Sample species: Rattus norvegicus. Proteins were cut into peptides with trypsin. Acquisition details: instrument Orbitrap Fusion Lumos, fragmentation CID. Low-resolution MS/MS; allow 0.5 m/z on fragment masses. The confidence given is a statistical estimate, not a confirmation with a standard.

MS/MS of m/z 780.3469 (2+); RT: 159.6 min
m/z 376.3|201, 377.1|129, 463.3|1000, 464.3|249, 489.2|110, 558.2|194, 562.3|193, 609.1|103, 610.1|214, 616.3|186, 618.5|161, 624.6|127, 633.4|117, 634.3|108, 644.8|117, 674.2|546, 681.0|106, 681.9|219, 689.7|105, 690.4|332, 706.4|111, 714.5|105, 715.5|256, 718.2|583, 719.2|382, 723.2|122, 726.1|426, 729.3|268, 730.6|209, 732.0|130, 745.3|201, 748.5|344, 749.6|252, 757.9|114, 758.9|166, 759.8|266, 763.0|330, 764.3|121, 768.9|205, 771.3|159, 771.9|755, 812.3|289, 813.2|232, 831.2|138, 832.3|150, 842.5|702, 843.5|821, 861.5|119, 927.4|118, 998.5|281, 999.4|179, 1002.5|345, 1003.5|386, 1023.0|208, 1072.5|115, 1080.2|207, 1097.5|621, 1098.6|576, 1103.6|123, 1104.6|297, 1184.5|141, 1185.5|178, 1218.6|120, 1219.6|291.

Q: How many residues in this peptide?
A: Residues: 10.

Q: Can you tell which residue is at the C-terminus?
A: Tyrosine (Y).

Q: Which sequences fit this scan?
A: (+229.16)-EEQLLC(+57.02)TDC(+57.02)Y
P(correct): 99%

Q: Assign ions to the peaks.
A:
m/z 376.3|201 n/a, 377.1|129 n/a, 463.3|1000 n/a, 464.3|249 n/a, 489.2|110 n/a, 558.2|194 y_4, 562.3|193 n/a, 609.1|103 n/a, 610.1|214 n/a, 616.3|186 b_3, 618.5|161 n/a, 624.6|127 n/a, 633.4|117 n/a, 634.3|108 n/a, 644.8|117 n/a, 674.2|546 n/a, 681.0|106 n/a, 681.9|219 n/a, 689.7|105 n/a, 690.4|332 n/a, 706.4|111 n/a, 714.5|105 n/a, 715.5|256 n/a, 718.2|583 y_5, 719.2|382 n/a, 723.2|122 n/a, 726.1|426 n/a, 729.3|268 b_4, 730.6|209 n/a, 732.0|130 n/a, 745.3|201 n/a, 748.5|344 n/a, 749.6|252 n/a, 757.9|114 n/a, 758.9|166 n/a, 759.8|266 n/a, 763.0|330 n/a, 764.3|121 n/a, 768.9|205 n/a, 771.3|159 p-H2O(2+), 771.9|755 n/a, 812.3|289 n/a, 813.2|232 n/a, 831.2|138 y_6, 832.3|150 n/a, 842.5|702 b_5, 843.5|821 n/a, 861.5|119 n/a, 927.4|118 n/a, 998.5|281 n/a, 999.4|179 n/a, 1002.5|345 b_6, 1003.5|386 n/a, 1023.0|208 n/a, 1072.5|115 y_8, 1080.2|207 n/a, 1097.5|621 n/a, 1098.6|576 n/a, 1103.6|123 b_7, 1104.6|297 n/a, 1184.5|141 n/a, 1185.5|178 n/a, 1218.6|120 b_8, 1219.6|291 n/a.

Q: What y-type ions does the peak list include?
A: y4, y5, y6 and y8.

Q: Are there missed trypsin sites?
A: None present.

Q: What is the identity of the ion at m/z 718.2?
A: The annotation at m/z 718.2 is y_5, which stands for the last 5 residues (CTDCY), charge 1+.

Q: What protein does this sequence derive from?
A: Four and a half LIM domains protein 2 (Fhl2, O35115), residues 84 to 93.